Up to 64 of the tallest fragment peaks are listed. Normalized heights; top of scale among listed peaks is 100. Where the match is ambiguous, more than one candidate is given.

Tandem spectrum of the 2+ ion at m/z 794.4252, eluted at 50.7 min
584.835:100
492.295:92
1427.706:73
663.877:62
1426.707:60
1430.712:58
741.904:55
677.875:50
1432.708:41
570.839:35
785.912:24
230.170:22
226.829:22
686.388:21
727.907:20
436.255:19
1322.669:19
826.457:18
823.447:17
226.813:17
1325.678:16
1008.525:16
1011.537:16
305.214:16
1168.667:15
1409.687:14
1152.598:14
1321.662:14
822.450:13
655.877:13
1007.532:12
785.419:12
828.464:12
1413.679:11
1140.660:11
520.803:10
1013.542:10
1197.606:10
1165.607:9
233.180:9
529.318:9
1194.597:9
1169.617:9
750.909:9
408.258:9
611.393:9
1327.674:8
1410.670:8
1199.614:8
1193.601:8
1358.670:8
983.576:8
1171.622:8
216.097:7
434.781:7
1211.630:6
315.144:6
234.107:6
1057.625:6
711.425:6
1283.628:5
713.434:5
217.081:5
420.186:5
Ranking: {"(tmtpro)-MK(tmtpro)DGQWQS": "99%"}
Mods: a TMTpro tag on the N-terminus and a TMTpro tag on K2 | Matched intensity: 28% | Bond coverage: 6 of 7 | From protein: Lipoprotein-releasing system ATP-binding protein LolD (lolD, Q6MMY0) | Position in protein: 213-220 | Taxon: Bdellovibrio bacteriovorus
Peak labels:
584.835:100 b5^2
492.295:92 unknown
1427.706:73 unknown
663.877:62 unknown
1426.707:60 unknown
1430.712:58 unknown
741.904:55 b7^2
677.875:50 b6^2
1432.708:41 unknown
570.839:35 unknown
785.912:24 parent-NH3^2
230.170:22 unknown
226.829:22 unknown
686.388:21 unknown
727.907:20 unknown
436.255:19 b1
1322.669:19 unknown
826.457:18 unknown
823.447:17 unknown
226.813:17 unknown
1325.678:16 unknown
1008.525:16 unknown
1011.537:16 unknown
305.214:16 tag ion
1168.667:15 b5
1409.687:14 unknown
1152.598:14 y7
1321.662:14 unknown
822.450:13 unknown
655.877:13 unknown
1007.532:12 unknown
785.419:12 parent-H2O^2
828.464:12 unknown
1413.679:11 unknown
1140.660:11 unknown
520.803:10 b4^2
1013.542:10 unknown
1197.606:10 unknown
1165.607:9 unknown
233.180:9 unknown
529.318:9 unknown
1194.597:9 unknown
1169.617:9 unknown
750.909:9 unknown
408.258:9 a1
611.393:9 unknown
1327.674:8 unknown
1410.670:8 unknown
1199.614:8 unknown
1193.601:8 unknown
1358.670:8 unknown
983.576:8 b3
1171.622:8 unknown
216.097:7 y2-H2O
434.781:7 unknown
1211.630:6 unknown
315.144:6 unknown
234.107:6 y2
1057.625:6 unknown
711.425:6 unknown
1283.628:5 unknown
713.434:5 unknown
217.081:5 y2-NH3
420.186:5 y3

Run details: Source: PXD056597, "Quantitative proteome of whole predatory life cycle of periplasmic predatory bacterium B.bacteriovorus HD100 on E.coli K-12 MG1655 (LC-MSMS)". Species: Bdellovibrio bacteriovorus HD100. Recorded for this sample: strain: HD100 and K-12 MG1655; material: cell pellet; genotype: wild type; medium: Ca/HEPES buffer. Digestion of the proteins employed trypsin. Run on Orbitrap Fusion Lumos.